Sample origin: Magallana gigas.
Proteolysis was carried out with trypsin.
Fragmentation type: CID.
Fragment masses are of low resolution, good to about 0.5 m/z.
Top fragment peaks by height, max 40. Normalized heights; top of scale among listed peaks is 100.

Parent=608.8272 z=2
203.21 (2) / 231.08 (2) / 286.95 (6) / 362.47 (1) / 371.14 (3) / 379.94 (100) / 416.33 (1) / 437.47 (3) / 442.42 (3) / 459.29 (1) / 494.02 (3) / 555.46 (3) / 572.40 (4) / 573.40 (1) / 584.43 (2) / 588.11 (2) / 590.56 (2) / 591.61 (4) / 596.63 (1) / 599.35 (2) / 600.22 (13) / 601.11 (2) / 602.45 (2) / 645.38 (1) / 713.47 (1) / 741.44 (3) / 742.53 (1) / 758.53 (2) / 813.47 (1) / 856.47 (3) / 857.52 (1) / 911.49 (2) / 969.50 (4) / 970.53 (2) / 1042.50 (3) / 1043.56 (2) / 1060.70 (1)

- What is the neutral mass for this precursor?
  Applying (m/z − 1.00728) × 2 yields 1215.640 Da.

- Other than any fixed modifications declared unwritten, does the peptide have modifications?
  No.

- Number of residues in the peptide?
  The peptide has 10 residues.

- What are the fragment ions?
  572.40 y4
379.94 y6 2+ +GE
437.47 y7 2+ +D
494.02 y8 2+ +L
1042.50 b9
555.46 y4-NH3
856.47 y7-NH3
969.50 y8-NH3
203.21 a2
573.40 y4 isotope
857.52 y7-NH3 isotope
970.53 y8-NH3 isotope
1043.56 b9 isotope

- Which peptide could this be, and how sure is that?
  1. MVLDGEIQRR	near certain

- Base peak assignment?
  m/z 379.94 is assigned as y6 2+, that is, the last 6 residues (GEIQRR), charge 2+.

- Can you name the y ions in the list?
  y4, y6, y7 and y8.